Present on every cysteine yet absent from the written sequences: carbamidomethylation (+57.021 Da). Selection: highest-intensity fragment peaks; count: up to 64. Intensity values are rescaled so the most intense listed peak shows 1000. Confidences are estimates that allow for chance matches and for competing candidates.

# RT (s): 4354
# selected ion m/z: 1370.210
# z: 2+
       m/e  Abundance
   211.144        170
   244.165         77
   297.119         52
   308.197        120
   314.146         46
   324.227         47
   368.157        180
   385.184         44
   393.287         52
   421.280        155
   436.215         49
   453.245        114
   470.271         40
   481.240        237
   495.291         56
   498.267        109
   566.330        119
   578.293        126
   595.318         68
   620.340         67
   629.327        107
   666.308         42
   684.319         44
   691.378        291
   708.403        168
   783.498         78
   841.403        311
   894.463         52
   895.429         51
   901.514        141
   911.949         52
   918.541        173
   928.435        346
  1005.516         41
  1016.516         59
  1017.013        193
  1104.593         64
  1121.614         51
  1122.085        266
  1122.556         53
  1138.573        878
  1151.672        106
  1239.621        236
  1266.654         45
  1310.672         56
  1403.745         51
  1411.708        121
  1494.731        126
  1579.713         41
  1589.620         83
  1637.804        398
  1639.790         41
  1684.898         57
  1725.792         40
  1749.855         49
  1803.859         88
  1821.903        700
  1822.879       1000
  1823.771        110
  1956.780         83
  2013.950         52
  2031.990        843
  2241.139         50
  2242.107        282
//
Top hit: LANAGAPLPLPSPETATPISPDQEQPK
Estimated probability: 0.99
Modifications: none
Monoisotopic mass: 2738.4127 Da
Intensity explained: 52%
Bonds covered: 13 of 26
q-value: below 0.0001
Precursor neutral mass: 2738.405 Da
Fragment annotation: int(PL) 211.144, y2 244.165, int(PLP) 308.197, int(ANAG) 314.146, int(LPL) 324.227, int(PLPL) 421.280, a6 470.271, b6-NH3 481.240, b6 498.267, b7-NH3 578.293, b7 595.318, y5 629.327, b8-NH3 691.378, b8 708.403, y7 841.403, b10-NH3 901.514, b10 918.541, y8 928.435, y19²⁺ 1016.516, y10 1138.573, y11 1239.621, y12 1310.672, y13 1411.708, y15 1637.804, y17-H2O 1803.859, y17 1821.903

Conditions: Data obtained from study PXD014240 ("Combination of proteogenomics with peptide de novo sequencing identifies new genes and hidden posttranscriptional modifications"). Sample species: Sordaria macrospora. Sample conditions: strain: R19027 (wild type); genotype: wild type; genome: PRJNA391581; material: mycelium; time: 7 days; medium: BMM liquid medium; method: trypsin digestion, pH 8. Protein cleavage by trypsin.